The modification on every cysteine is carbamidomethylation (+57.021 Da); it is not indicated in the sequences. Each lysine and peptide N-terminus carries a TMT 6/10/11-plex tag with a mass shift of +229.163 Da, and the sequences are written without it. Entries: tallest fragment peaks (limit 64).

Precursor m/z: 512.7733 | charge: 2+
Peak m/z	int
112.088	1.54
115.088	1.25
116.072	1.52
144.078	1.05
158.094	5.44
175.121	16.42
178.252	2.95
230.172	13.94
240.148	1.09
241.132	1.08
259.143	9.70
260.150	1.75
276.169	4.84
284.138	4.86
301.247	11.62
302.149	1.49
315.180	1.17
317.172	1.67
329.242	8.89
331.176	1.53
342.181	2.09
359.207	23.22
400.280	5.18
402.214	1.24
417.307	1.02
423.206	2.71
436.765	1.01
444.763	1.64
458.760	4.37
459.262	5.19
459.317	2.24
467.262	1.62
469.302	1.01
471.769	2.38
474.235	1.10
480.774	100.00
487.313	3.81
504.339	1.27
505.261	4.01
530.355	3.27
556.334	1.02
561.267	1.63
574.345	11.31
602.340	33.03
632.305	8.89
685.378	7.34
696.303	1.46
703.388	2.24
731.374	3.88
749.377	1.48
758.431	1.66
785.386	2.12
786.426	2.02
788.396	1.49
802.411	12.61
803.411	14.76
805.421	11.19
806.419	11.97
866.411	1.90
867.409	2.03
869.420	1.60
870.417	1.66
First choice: VASDM[Oxidation]TR (prob. 99%)
Formula: C38[13C]4H74N11[15N]O15S; Mass error: +9.6 ppm; Bond coverage: 6 of 6; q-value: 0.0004; Protein: Ribonucleoside-diphosphate reductase (Dhaf_0267, B8G0R6); Location: 353-359; Taxon: Desulfitobacterium hafniense; Measured neutral mass: 1023.532 Da
Ions assigned:
480.774 precursor-CH4SO(2+)
602.340 b4
359.207 y3-CH4SO
175.121 y1
230.172 tag ion
301.247 a1
574.345 a4
259.143 y2-NH3
632.305 y6-CH4SO
329.242 b1
685.378 b5-CH4SO
158.094 y1-NH3
400.280 b2
276.169 y2
731.374 b5-H2O
487.313 b3
423.206 y3
459.317 a3
786.426 b6-CH4SO
561.267 y5-CH4SO
112.088 immonium R-NH3
749.377 b5
696.303 y6
474.235 y4-CH4SO
469.302 b3-H2O

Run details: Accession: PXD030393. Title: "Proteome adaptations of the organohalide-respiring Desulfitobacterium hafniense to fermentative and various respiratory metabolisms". The sample was sourced from Desulfitobacterium hafniense DCB-2. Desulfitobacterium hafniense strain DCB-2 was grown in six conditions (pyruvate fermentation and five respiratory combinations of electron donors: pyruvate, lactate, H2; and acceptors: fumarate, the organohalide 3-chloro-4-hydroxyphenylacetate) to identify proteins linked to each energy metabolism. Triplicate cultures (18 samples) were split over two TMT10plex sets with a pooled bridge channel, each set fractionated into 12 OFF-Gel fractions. Proteolysis was carried out with trypsin. Run on Orbitrap Fusion Lumos, fragmented with HCD.